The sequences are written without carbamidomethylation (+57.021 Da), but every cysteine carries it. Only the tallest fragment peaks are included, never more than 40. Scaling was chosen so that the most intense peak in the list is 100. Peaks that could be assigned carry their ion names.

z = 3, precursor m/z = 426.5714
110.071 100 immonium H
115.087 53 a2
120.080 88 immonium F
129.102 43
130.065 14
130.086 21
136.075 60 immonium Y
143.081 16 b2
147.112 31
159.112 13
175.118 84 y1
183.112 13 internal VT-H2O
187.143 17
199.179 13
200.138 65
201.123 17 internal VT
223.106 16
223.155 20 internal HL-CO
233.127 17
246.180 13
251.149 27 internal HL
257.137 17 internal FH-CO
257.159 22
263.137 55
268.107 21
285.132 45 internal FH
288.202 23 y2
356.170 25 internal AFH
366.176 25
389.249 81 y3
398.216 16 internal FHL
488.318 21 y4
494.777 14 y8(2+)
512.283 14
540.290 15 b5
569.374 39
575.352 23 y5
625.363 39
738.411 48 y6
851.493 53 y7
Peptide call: AAFHLYSVTLR
Chance of being right: 99%
Other candidates: -
Mods: none
Theoretical neutral mass: 1276.6928 Da
Bond coverage: 9 of 10
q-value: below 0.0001
Source protein: N-acetyltransferase domain-containing protein (PTTT1_LOCUS720, A0A8J9RYB3)
Residues: 90-100
Order not fixed by the main ion series: none

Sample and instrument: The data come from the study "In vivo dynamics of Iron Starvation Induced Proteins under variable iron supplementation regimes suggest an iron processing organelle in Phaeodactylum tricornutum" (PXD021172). The biological source of the sample is Phaeodactylum tricornutum. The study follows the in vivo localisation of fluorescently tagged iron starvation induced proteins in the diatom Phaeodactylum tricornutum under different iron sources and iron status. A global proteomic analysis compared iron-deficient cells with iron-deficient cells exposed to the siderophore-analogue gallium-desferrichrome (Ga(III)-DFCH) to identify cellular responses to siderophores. Recorded for this sample: material: cells. The proteins were cleaved with trypsin. The instrument used was Q Exactive Plus.